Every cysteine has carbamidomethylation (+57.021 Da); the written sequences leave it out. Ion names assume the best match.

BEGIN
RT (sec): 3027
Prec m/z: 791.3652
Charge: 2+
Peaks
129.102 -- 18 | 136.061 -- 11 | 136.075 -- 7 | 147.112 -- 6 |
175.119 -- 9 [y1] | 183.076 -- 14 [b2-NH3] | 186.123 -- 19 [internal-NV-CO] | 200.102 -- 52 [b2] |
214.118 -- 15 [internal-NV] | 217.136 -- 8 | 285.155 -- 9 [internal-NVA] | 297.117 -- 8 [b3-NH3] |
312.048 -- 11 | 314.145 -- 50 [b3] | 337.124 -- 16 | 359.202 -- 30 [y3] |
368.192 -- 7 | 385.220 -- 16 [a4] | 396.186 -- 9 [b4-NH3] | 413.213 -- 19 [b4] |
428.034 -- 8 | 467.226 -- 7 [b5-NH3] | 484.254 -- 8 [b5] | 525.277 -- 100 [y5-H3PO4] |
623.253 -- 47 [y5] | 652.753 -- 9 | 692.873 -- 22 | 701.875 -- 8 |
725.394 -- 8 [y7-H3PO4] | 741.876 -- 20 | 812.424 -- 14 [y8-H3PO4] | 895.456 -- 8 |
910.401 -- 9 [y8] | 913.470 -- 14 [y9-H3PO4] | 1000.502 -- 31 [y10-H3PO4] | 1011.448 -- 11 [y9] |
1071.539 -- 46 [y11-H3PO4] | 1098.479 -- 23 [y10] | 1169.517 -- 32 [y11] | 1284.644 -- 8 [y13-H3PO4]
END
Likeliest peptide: AQNVASTSTVPS[+79.9663]PSR (firm, 98%)
Modified residues: phosphorylation on S12
Molecular formula: C61H105N20O27P
Precursor mass error: -2.3 ppm
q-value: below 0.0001

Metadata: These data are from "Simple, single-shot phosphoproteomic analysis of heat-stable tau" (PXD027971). The study covers Macaca mulatta and Rattus norvegicus. Sample conditions: material: dorsolateral prefrontal cortex; time: 25.3 years of age; age group: aged; extract: heat-stable fraction, TiO2 phosphopeptide enrichment. Proteins were subjected to digestion with trypsin. Measurements were performed with Q Exactive as the instrument.